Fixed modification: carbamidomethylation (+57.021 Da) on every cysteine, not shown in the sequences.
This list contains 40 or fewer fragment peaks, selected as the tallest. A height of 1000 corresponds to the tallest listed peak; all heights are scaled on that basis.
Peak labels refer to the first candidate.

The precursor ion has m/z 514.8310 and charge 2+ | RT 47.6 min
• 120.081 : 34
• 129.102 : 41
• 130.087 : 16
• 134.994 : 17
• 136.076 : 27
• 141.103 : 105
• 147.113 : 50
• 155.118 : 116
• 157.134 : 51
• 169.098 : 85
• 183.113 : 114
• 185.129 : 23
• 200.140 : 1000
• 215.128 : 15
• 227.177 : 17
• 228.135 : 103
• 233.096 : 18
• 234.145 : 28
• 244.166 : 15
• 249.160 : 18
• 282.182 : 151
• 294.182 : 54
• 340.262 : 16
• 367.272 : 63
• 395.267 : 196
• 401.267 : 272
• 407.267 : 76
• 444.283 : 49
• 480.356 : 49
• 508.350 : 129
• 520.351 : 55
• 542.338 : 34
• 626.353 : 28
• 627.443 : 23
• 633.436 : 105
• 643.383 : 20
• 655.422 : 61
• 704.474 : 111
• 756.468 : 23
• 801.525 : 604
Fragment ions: [(147.113, "y1 +K"), (294.182, "y2 +F"), (407.267, "y3 +L"), (520.351, "y4 +L"), (633.436, "y5 +L"), (704.474, "y6 +A"), (801.525, "y7 +P"), (401.267, "y7^2"), (228.135, "b2 +NI"), (129.102, "y1-H2O"), (130.087, "y1-NH3"), (200.140, "a2"), (141.103, "int(PA-CO)"), (157.134, "int(AL-CO)"), (169.098, "int(PA)"), (185.129, "int(AL)"), (227.177, "int(LL)"), (282.182, "int(IPA)"), (340.262, "int(LLL)"), (395.267, "int(IPAL)"), (508.350, "int(PALLL)"), (655.422, "int(PALLLF)"), (120.081, "imm. F")]
Proposed sequence: NIPALLLFK
Estimated confidence: confident
Next best: none
Modifications: none; Calculated monoisotopic mass: 1027.6430 Da; Error: +4.3 ppm; Backbone bonds with an ion: 7 of 8; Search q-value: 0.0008

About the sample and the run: Digested with trypsin. Mass spectrometer Q Exactive HF, fragmentation HCD.